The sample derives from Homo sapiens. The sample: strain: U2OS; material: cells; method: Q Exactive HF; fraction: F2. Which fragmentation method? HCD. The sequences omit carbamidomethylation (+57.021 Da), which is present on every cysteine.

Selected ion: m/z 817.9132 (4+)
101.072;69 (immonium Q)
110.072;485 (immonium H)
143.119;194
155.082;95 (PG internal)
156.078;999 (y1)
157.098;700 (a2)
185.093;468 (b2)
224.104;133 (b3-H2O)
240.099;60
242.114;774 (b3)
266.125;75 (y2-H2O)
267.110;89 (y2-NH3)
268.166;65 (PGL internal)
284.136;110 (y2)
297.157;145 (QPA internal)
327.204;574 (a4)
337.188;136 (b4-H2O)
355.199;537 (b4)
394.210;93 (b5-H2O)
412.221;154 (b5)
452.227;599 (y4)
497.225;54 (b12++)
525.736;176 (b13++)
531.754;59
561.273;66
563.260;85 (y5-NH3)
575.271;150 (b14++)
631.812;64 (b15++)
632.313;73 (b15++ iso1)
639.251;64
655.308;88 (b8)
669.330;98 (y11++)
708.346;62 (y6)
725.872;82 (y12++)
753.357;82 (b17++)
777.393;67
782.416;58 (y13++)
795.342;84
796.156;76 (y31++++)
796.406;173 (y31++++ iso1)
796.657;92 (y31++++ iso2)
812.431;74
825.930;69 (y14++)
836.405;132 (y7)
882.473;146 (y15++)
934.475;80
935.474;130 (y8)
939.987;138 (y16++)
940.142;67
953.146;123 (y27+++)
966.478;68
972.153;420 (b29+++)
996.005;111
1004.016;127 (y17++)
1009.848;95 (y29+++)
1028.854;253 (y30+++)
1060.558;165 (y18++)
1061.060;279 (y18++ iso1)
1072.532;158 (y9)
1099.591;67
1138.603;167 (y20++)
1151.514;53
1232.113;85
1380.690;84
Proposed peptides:
* SPGLGGGEGGSHGVIQDLSILHQHVQQQPAQH, confident
PTMs: none; Formula: C139H218N46O46; Error: +3.2 ppm; Bond coverage: 24 of 31; Species: Homo sapiens; Measured neutral mass: 3267.624 Da; Order not shown by the fragments: G6-E8, G9-H12, H22-Q23